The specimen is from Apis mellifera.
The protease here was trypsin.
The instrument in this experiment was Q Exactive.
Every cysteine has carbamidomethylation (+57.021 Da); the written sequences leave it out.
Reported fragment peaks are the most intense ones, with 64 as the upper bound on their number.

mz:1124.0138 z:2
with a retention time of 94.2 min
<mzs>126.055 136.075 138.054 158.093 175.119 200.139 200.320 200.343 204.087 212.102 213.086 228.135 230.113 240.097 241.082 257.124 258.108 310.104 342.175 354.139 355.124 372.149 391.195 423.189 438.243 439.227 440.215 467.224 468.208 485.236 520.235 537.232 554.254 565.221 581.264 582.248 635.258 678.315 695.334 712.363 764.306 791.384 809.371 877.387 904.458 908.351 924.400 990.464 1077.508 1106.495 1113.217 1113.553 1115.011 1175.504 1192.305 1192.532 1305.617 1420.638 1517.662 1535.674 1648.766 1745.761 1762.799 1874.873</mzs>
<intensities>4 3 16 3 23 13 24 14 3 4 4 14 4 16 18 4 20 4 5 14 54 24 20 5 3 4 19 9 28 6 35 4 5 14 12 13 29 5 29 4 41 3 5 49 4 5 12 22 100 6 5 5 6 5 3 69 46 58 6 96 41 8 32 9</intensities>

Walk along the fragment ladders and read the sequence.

The precursor is at m/z 1124.0138, its charge is 2+, and its neutral mass is 2246.013 Da.

Here is the y series, read from the C-terminus and starting from water plus a proton (19.018):
y1 175.119: +156.101 = R
y3 391.195: +216.076 = a mass that would fit D + T, or E + S
y4 520.235: +129.040 = E
y5 635.258: +115.023 = D
y6 764.306: +129.048 = E
y7 877.387: +113.081 = L/I
y8 990.464: +113.077 = L/I
y9 1077.508: +87.044 = S
y10 1192.532: +115.024 = D
y11 1305.617: +113.085 = L/I
y12 1420.638: +115.021 = D
y13 1535.674: +115.036 = D
y14 1648.766: +113.092 = L/I
y15 1762.799: +114.033 = N
Delta (MH+ - last y): 484.22 = an unread stretch

For the b series, read from the N-terminus and start from a proton (1.007):
b2 258.108: +257.101 = a mass that would fit A + W, or C(+57.02) + P, or E + Q
b3 372.149: +114.041 = N
b4 485.236: +113.087 = L/I
b6 712.363: +227.127 = a mass that would fit A + R, or L/I + N, or Q + V

What the steps support is (257.101 Da)NLNLDDLDSLLEDE(216.076 Da)R; they leave the rest open. L = Leu or Ile.

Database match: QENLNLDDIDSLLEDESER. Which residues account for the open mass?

257.101 = QE (calculated 257.101)
216.076 = SE (calculated 216.075)
Whole peptide: calculated 2246.019 Da, measured 2246.013.

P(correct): 0.99
Identified fragments: y1 +R (175.119) | y3 +SE (391.195) | y4 +E (520.235) | y5 +D (635.258) | y6 +E (764.306) | y7 +L (877.387) | y8 +L (990.464) | y9 +S (1077.508) | y10 +D (1192.532) | y11 +I (1305.617) | y12 +D (1420.638) | y13 +D (1535.674) | y14 +L (1648.766) | y15 +N (1762.799) | b2 +QE (258.108) | b3 +N (372.149) | b4 +L (485.236) | b6 +NL (712.363) | y1-NH3 (158.093) | y10-NH3 (1175.504) | y13-H2O (1517.662) | y15-NH3 (1745.761) | b2-H2O (240.097) | b2-NH3 (241.082) | b3-H2O (354.139) | b3-NH3 (355.124) | b4-H2O (467.224) | b4-NH3 (468.208) | b5-H2O (581.264) | b5-NH3 (582.248) | b6-NH3 (695.334) | b7-H2O (809.371) | b8-H2O (924.400) | a2 (230.113) | precursor-H2O++ (1115.011) | int NL-CO (200.139) | int NL (228.135) | int NLN (342.175)